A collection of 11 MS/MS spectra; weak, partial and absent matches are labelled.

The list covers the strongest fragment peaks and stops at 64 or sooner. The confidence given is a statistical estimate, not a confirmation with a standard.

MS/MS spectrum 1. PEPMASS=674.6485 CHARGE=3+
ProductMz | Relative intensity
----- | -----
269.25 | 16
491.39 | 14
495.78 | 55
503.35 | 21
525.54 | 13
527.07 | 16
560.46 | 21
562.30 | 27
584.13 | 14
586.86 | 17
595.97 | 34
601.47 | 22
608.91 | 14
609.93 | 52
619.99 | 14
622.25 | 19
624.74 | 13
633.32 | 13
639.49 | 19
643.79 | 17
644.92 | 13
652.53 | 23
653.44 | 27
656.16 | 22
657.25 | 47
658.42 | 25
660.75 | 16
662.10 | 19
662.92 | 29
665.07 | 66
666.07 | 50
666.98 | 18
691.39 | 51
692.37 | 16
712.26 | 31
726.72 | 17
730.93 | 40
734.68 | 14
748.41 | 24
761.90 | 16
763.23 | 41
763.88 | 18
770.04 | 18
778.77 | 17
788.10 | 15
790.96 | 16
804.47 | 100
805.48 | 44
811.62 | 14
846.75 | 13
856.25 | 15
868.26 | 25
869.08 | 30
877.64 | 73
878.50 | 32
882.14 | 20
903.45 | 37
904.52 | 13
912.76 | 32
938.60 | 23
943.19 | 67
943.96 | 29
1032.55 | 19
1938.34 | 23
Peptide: HMEEGKYDEVLEAC[+57.0215]ALK
Probability: 99%
Error: +0.1 ppm
From protein: ABC-type glutathione-S-conjugate transporter (CGI_10008106, K1PDM7)
Taxon: Magallana gigas
Observed mass: 2020.924 Da
Labelled peaks: 269.25 b2 | 491.39 y4 | 495.78 b8++ | 527.07 b4 | 560.46 b9++ | 562.30 y5 | 584.13 b5 | 609.93 b10++ | 656.16 y11++ | 657.25 b11-H2O++ | 691.39 y6 | 692.37 y6 13C | 712.26 b6 | 730.93 b12++ | 748.41 y13++ | 804.47 y7 | 805.48 y7 13C | 846.75 b14++ | 877.64 y15++ | 882.14 b15++ | 903.45 y8 | 904.52 y8 13C | 938.60 b16++ | 943.19 y16++ | 1032.55 y9

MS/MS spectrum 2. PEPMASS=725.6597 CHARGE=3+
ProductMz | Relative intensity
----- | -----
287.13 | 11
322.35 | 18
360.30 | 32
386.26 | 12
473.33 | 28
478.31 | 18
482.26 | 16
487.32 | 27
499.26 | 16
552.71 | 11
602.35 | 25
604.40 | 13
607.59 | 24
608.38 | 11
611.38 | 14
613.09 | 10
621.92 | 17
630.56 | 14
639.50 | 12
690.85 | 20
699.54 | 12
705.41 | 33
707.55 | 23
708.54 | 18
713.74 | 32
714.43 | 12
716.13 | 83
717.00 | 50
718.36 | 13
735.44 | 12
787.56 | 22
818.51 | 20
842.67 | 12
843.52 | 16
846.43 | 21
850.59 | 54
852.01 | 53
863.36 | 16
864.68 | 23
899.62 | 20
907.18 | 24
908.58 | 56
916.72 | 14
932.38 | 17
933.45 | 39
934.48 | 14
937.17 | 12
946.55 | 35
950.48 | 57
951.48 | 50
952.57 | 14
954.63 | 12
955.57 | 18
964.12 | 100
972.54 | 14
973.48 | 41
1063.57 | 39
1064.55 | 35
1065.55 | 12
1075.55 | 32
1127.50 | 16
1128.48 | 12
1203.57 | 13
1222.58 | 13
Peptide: TFNIDM[+15.9949]DKNFSDEEIGAGR
Probability: 99%
Error: -0.6 ppm
Observed mass: 2173.957 Da
Labelled peaks: 360.30 y4 | 473.33 y5 | 602.35 y6 | 621.92 b10++ | 787.56 b13++ | 846.43 y8 | 850.59 y15++ | 852.01 b14++ | 899.62 b15-H2O++ | 907.18 y16++ | 908.58 b15++ | 933.45 y9 | 934.48 y9 13C | 937.17 b16++ | 964.12 y17++ | 972.54 b17++

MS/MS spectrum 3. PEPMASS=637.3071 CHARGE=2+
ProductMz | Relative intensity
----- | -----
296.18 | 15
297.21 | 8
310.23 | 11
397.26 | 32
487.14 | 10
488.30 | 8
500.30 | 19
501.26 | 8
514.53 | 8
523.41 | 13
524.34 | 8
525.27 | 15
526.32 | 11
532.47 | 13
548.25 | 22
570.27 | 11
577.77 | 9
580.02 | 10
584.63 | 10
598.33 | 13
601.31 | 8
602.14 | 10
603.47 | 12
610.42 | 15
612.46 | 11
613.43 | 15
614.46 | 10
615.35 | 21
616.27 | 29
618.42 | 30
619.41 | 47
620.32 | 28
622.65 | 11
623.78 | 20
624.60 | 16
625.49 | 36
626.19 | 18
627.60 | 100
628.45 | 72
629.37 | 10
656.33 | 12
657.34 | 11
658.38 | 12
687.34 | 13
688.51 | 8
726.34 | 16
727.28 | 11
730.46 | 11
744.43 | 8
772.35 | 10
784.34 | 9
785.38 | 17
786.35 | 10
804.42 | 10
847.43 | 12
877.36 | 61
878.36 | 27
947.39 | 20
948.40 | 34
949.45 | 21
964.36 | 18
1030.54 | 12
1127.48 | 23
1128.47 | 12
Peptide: FREDITDSYK
Probability: 98%
Error: +0.8 ppm
Observed mass: 1272.600 Da
Labelled peaks: 310.23 y2 | 397.26 y3 | 548.25 b4 | 726.34 y6 | 744.43 b6-H2O | 877.36 b7 | 878.36 b7 13C | 947.39 b8-NH3 | 964.36 b8 | 1127.48 b9 | 1128.47 b9 13C

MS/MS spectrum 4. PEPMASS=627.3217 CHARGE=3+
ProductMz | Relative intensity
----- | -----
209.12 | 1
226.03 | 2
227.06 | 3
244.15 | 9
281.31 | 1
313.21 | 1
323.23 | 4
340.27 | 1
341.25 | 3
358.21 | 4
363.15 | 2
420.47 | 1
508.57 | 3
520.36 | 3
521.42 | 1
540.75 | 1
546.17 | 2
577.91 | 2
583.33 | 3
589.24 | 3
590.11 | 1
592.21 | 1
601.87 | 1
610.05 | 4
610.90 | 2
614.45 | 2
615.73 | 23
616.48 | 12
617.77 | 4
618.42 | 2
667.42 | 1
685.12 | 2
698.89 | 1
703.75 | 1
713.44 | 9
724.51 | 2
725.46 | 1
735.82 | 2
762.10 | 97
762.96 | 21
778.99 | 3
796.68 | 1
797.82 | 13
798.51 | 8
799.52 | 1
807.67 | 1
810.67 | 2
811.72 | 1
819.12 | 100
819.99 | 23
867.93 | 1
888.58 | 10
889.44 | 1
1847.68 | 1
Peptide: DQNPGITDLSDPNRPLK
Probability: 99%
Error: -0.2 ppm
Observed mass: 1878.943 Da
Labelled peaks: 227.06 b2-NH3 | 244.15 b2 | 358.21 b3 | 363.15 y6++ | 508.57 y14+++ | 520.36 y9++ | 589.24 y16+++ | 685.12 y12++ | 713.44 y13++ | 762.10 y14++ | 819.12 y15++

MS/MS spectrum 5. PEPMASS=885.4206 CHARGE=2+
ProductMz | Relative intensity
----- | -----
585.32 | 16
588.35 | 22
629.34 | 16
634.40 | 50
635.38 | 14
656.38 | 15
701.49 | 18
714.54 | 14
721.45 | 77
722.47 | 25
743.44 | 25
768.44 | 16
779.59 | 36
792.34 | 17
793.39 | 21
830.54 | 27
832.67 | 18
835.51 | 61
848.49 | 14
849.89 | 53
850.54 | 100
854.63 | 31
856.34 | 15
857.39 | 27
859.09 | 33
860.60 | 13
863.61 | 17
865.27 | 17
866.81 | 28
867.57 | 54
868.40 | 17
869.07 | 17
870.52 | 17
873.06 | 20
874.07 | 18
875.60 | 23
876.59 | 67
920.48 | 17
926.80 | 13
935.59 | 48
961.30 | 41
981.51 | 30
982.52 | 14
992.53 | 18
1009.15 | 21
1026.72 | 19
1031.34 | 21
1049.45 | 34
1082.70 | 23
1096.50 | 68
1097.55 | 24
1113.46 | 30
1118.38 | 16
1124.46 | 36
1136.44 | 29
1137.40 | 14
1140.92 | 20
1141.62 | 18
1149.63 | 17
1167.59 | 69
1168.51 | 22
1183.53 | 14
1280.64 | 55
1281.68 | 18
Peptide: SSDSILADMESPNYLK
Probability: 90%
Error: +4.4 ppm
Observed mass: 1768.827 Da
Labelled peaks: 585.32 b6-H2O | 634.40 y5 | 635.38 y5 13C | 656.38 b7-H2O | 721.45 y6 | 722.47 y6 13C | 850.54 y7 | 876.59 p-H2O++ | 920.48 b9 | 981.51 y8 | 982.52 y8 13C | 1049.45 b10 | 1096.50 y9 | 1097.55 y9 13C | 1136.44 b11 | 1137.40 b11 13C | 1167.59 y10 | 1168.51 y10 13C | 1280.64 y11 | 1281.68 y11 13C

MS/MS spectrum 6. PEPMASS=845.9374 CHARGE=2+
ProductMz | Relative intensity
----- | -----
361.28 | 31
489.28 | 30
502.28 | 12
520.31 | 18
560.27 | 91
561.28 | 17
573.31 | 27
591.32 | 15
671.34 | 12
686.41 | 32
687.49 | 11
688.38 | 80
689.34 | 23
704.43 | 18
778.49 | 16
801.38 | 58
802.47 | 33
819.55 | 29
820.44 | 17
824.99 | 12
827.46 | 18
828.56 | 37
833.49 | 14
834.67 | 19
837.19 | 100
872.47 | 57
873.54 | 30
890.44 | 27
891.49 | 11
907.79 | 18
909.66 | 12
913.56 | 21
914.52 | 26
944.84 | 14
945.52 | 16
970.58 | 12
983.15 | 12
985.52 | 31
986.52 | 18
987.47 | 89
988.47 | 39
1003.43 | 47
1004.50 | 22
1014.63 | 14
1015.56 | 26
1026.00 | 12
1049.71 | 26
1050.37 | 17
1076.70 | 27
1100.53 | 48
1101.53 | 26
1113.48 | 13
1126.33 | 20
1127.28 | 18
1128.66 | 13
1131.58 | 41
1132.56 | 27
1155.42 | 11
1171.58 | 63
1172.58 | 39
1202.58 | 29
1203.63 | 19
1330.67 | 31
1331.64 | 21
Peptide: TGTFIALDALQAQGER
Probability: 99%
Error: -4.9 ppm
Observed mass: 1689.860 Da
Labelled peaks: 361.28 y3 | 489.28 y4 | 502.28 b5-H2O | 520.31 b5 | 560.27 y5 | 561.28 y5 13C | 573.31 b6-H2O | 591.32 b6 | 671.34 y6-NH3 | 686.41 b7-H2O | 687.49 b7-H2O 13C | 688.38 y6 | 689.34 y6 13C | 704.43 b7 | 801.38 y7 | 802.47 y7 13C | 819.55 b8 | 820.44 b8 13C | 837.19 p-H2O++ | 872.47 y8 | 873.54 y8 13C | 890.44 b9 | 891.49 b9 13C | 985.52 b10-H2O | 986.52 b10-H2O 13C | 987.47 y9 | 988.47 y9 13C | 1003.43 b10 | 1004.50 b10 13C | 1100.53 y10 | 1101.53 y10 13C | 1113.48 b11-H2O | 1131.58 b11 | 1132.56 b11 13C | 1171.58 y11 | 1172.58 y11 13C | 1202.58 b12 | 1203.63 b12 13C | 1330.67 b13 | 1331.64 b13 13C

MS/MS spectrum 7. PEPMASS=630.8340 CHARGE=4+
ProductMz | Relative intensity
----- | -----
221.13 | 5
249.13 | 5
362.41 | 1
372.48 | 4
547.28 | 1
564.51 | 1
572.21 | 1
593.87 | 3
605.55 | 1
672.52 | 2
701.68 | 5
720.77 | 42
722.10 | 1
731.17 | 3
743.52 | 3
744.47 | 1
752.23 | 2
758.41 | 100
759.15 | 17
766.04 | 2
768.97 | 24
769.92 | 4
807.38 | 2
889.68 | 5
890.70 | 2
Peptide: TFLGSVSDYILHHAHVPVLVC[+57.0215]R
Probability: 90%
Error: -1.5 ppm
Observed mass: 2519.307 Da
Labelled peaks: 221.13 a2 | 249.13 b2 | 372.48 y6++ | 701.68 y18+++ | 720.77 y19+++ | 743.52 y6 | 744.47 y6 13C | 758.41 y20+++ | 807.38 b8 | 889.68 b16++

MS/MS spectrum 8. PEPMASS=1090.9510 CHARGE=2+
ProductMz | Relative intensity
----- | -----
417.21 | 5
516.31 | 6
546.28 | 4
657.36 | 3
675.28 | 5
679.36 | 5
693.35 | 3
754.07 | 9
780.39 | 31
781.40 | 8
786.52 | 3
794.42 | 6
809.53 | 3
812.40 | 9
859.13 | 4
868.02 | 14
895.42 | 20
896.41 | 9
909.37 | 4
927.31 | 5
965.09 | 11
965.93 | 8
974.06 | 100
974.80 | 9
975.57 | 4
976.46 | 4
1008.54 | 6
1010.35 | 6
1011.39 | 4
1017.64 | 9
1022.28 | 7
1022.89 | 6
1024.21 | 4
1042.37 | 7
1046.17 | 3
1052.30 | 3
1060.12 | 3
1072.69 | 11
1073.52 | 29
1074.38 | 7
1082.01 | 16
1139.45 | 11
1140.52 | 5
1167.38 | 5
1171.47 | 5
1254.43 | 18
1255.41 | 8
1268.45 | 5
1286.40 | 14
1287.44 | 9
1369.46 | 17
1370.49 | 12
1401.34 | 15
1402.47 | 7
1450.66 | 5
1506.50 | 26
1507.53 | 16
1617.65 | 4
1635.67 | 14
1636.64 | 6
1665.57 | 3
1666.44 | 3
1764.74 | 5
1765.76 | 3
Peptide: FSPDVEHDDEDDTYVNQR
Probability: 99%
Error: -2.6 ppm
Observed mass: 2179.887 Da
Labelled peaks: 417.21 y3 | 516.31 y4 | 546.28 b5 | 657.36 b6-H2O | 675.28 b6 | 679.36 y5 | 754.07 y12++ | 780.39 y6 | 781.40 y6 13C | 794.42 b7-H2O | 812.40 b7 | 868.02 y14++ | 895.42 y7 | 896.41 y7 13C | 909.37 b8-H2O | 927.31 b8 | 965.09 y16-H2O++ | 974.06 y16++ | 1010.35 y8 | 1011.39 y8 13C | 1017.64 y17++ | 1024.21 b9-H2O | 1042.37 b9 | 1082.01 p-H2O++ | 1139.45 y9 | 1140.52 y9 13C | 1171.47 b10 | 1254.43 y10 | 1255.41 y10 13C | 1268.45 b11-H2O | 1286.40 b11 | 1287.44 b11 13C | 1369.46 y11 | 1370.49 y11 13C | 1401.34 b12 | 1402.47 b12 13C | 1506.50 y12 | 1507.53 y12 13C | 1617.65 y13-H2O | 1635.67 y13 | 1636.64 y13 13C | 1665.57 b14 | 1666.44 b14 13C | 1764.74 b15 | 1765.76 b15 13C

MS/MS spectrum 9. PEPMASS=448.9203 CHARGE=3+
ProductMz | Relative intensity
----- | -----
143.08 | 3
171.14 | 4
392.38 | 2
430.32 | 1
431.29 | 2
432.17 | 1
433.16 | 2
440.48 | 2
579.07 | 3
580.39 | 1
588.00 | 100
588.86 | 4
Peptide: GIPHFWLTVFK
Probability: 60%
Observed mass: 1343.739 Da
Labelled peaks: 143.08 a2 | 171.14 b2 | 579.07 y9-H2O++ | 588.00 y9++

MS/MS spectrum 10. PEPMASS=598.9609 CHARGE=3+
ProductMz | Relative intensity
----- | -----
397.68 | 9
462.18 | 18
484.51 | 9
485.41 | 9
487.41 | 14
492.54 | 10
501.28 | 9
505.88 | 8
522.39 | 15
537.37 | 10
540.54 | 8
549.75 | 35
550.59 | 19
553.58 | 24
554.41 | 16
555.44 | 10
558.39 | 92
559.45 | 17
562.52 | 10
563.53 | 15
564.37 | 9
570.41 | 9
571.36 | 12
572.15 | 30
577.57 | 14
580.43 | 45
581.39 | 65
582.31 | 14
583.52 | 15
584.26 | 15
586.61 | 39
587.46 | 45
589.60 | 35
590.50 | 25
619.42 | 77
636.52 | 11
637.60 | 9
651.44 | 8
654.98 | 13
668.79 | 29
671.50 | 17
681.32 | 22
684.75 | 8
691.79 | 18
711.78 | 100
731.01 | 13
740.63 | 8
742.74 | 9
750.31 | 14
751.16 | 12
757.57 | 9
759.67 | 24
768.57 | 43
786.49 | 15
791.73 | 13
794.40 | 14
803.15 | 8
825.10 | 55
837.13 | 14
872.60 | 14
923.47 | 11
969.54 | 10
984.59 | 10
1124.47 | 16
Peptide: NYC[+57.0215]NELESNIANLLK
Probability: 99%
Error: -0.5 ppm
Observed mass: 1793.861 Da
Labelled peaks: 462.18 b7++ | 487.41 y4 | 501.28 y9++ | 505.88 b8++ | 558.39 y5 | 559.45 y5 13C | 619.42 b10++ | 654.98 b11++ | 671.50 y6 | 681.32 b5 | 711.78 b12++ | 759.67 y13++ or b13-H2O++ | 768.57 b13++ | 794.40 b6 | 825.10 b14++ | 872.60 y8 | 923.47 b7 | 1124.47 b9

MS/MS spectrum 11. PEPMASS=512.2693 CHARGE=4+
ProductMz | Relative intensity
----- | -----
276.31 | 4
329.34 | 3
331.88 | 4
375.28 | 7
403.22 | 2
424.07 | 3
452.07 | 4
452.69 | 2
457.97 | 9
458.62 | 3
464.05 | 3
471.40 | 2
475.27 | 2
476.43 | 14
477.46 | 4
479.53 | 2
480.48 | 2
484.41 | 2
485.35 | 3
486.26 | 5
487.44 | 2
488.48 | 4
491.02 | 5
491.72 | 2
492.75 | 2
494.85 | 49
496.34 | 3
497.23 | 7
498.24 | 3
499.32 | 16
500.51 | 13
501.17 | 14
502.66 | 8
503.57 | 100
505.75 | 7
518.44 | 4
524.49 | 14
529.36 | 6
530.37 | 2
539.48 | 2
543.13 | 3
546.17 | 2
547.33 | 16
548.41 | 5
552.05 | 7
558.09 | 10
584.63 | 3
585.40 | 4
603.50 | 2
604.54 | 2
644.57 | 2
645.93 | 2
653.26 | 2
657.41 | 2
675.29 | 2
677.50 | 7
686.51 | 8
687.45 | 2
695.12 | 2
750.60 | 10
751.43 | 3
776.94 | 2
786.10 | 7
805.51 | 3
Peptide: C[+57.0215]TLHKLEHGPPTQATVTR
Probability: 90%
Error: +0.2 ppm
Observed mass: 2045.048 Da
Labelled peaks: 276.31 y2 | 457.97 b12+++ | 476.43 y4 | 477.46 y4 13C | 494.85 b13-H2O+++ | 524.49 b14+++ | 547.33 y5 | 548.41 y5 13C | 558.09 b15+++ or y15+++ | 750.60 b13++

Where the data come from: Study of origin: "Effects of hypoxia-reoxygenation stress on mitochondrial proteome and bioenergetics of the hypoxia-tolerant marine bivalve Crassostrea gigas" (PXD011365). Derived from Magallana gigas. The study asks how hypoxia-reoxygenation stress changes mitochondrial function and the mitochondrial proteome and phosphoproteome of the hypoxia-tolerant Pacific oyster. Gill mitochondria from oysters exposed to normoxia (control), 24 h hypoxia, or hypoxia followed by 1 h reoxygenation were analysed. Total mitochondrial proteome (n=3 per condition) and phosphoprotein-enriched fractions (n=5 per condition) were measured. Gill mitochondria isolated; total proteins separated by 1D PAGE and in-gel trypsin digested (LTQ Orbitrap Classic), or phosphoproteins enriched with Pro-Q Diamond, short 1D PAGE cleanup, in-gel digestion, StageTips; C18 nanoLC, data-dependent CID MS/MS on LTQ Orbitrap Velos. The proteins had been digested by trypsin. Fragment masses are of low resolution, good to about 0.5 m/z.